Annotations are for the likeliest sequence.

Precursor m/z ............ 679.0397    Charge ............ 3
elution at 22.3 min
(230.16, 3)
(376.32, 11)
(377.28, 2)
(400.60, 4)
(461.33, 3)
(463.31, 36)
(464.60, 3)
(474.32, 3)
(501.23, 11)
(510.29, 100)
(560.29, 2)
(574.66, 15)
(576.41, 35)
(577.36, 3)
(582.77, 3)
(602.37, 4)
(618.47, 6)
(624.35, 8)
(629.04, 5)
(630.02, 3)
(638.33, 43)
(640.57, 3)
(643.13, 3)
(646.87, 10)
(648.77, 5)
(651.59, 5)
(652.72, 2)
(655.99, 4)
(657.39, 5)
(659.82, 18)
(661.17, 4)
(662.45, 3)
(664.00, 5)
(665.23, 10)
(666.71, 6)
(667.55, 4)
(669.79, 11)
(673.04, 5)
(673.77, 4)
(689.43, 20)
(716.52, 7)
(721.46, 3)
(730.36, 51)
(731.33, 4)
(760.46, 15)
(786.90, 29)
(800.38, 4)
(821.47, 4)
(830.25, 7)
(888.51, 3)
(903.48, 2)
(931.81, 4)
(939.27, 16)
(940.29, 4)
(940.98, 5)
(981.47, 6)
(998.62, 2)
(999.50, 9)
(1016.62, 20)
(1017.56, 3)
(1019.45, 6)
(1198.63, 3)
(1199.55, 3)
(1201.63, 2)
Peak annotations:
- 376.32: y(1)+ +K[TMT6plex]
- 463.31: y(2)+ +S
- 576.41: y(3)+ +L
- 689.43: y(4)+ +L
- 760.46: y(5)+ +A
- 888.51: y(6)+ +Q
- 1016.62: y(7)+ +Q
- 657.39: b(4)+
- 1019.45: b(7)+ +C[Carbamidomethyl]SD
- 510.29: b(7)++
- 574.66: b(8)++ +Q
- 638.33: b(9)++ +Q
- 673.77: b(10)++ +A
- 730.36: b(11)++ +L
- 786.90: b(12)++ +L
- 998.62: y(7)-H2O+
- 999.50: y(7)-NH3+
- 1201.63: y(9)-NH3+
- 800.38: b(5)-NH3+
- 501.23: b(2)+ or b(7)-H2O++
- 665.23: b(10)-H2O++ or b(10)-NH3++
- 377.28: y(1)+ M+1
- 577.36: y(3)+ M+1
- 1017.56: y(7)+ M+1
Call: [TMT6plex]-RN[Deamidated]GVC[Carbamidomethyl]SDQQALLSK[TMT6plex] (prob. 98%)
Modified residues: a TMT 6/10/11-plex tag on the N-terminus, deamidation on N2, carbamidomethylation on C5 and a TMT 6/10/11-plex tag on K14
Formula: C79[13C]8H149N23[15N]2O28S
Calculated monoisotopic mass: 2034.0934 Da
Mass error: +1.9 ppm
Source protein: Ethanolamine-phosphate phospho-lyase (Etnppl, Q8BWU8)
Taxon: Mus musculus
Precursor neutral mass: 2034.097 Da

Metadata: Organism(s): Mus musculus. Recorded for this sample: material: liver; strain: Collaborative Cross inbred strains (mixed); mixed: 10 Collaborative Cross mice of both sexes plus pooled reference channel. The proteins underwent trypsin digestion. The fragmentation method was CID, and the measurements were made on Orbitrap Fusion Lumos. The fragment scans are low resolution (about ±0.5 m/z).